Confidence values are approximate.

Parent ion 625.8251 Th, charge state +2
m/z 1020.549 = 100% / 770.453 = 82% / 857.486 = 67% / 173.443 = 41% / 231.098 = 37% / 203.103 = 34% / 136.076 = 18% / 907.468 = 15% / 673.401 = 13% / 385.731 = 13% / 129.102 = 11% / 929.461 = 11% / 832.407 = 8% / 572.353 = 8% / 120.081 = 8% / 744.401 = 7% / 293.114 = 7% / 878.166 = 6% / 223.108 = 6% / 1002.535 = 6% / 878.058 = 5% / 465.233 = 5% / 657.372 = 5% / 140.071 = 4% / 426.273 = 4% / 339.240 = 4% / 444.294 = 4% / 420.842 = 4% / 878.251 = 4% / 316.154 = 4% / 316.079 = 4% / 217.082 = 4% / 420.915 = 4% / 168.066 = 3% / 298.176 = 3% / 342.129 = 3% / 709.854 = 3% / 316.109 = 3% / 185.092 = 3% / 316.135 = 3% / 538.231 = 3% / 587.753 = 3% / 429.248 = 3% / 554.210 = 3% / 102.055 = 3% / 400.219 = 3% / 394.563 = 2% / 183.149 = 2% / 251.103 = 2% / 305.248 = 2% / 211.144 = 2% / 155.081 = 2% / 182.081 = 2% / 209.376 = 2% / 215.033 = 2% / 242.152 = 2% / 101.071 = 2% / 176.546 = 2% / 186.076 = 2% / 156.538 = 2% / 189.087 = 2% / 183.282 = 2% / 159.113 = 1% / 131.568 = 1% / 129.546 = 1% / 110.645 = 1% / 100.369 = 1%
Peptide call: TEYSPTQGVRI, very high
PTMs: none | Chemical formula: C54H87N15O19 | Precursor error: +4.3 ppm | Bonds covered: 6 of 10 | Protein's organism: Homo sapiens | Precursor neutral mass: 1249.636 Da
Annotated peaks: y4 444.294; y5 572.353; y6 673.401; y7 770.453; y7(2+) 385.731; y8 857.486; y8(2+) 429.248; y9 1020.549; b2 231.098; y9-18 1002.535; a2 203.103; internal-SP 185.092; internal-YS-28 223.108; internal-YS 251.103; internal-EY 293.114; immonium Q 101.071; immonium E 102.055; immonium Y 136.076

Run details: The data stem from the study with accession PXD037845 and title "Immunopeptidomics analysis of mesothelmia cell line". The biological source of the sample is Homo sapiens. The peptides went into the measurement without being digested by a protease. Instrument | Orbitrap Fusion.